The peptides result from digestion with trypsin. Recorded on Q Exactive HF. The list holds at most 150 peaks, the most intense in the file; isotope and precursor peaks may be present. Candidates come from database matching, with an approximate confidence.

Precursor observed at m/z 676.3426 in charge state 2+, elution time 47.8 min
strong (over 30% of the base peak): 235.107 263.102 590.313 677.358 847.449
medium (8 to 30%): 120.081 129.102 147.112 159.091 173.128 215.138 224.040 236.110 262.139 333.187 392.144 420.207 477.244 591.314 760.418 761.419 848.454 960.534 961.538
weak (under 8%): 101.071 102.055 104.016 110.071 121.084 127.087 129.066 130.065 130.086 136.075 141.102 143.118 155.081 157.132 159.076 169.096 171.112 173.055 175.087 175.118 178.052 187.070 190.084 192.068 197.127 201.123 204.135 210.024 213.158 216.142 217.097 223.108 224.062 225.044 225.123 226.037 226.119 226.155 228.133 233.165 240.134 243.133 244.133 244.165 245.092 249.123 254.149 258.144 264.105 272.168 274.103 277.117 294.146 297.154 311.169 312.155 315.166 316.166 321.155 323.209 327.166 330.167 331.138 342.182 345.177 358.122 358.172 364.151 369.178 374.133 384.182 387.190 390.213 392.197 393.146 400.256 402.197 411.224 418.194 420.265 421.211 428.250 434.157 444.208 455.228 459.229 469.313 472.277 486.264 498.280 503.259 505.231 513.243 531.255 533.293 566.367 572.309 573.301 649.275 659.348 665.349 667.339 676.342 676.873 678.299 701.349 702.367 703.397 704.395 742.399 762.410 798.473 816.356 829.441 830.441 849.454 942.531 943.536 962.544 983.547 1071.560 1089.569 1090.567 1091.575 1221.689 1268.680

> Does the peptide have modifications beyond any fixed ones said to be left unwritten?
Negative.

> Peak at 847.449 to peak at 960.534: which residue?
A gap of 113.085 fits leucine or isoleucine (L/I), residue mass 113.084.

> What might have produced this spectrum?
  DFELSGIGLSADK [near certain]

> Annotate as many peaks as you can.
immonium E 102.055
immonium F 120.081
immonium F isotope 121.084
y1-H2O 129.102
y1-NH3 130.086
int(GI-CO) 143.118
y1 147.112
int(SA) 159.076
int(GI) 171.112
int(LS-CO) 173.128
int(AD) 187.070
int(LS) 201.123
int(EL-CO) 215.138
int(EL-CO) isotope 216.142
int(EL-H2O) 225.123
int(GIG) 228.133
a2 235.107
a2 isotope 236.110
int(LSG-H2O) 240.134
int(EL) 243.133
b2-H2O 245.092
int(FE-CO) 249.123
int(LSG) 258.144
y2 262.139
b2 263.102
b2 isotope 264.105
int(SAD) 274.103
int(FE) 277.117
int(ELS-H2O) 312.155
y3-H2O 315.166
int(ELS) 330.167
a3 364.151
b3-H2O 374.133
b3 392.144
b3 isotope 393.146
y4-H2O 402.197
y4 420.207
y4 isotope 421.211
b4 505.231
y5 533.293
y6 590.313
y6 isotope 591.314
b6 649.275
parent-H2O(2+) 667.339
parent(2+) 676.342
y7 703.397
y7 isotope 704.395
y8 760.418
y8 isotope 761.419
y9-H2O 829.441
y9-H2O isotope 830.441
y9 847.449
y9 isotope 848.454
y9 2nd isotope 849.454
y10-H2O 942.531
y10-H2O isotope 943.536
y10 960.534
y10 isotope 961.538
y10 2nd isotope 962.544
y11-H2O 1071.560
y11 1089.569
y11 isotope 1090.567
y11 2nd isotope 1091.575

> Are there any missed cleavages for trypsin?
No.

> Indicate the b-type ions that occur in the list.
b2, b3, b4 and b6.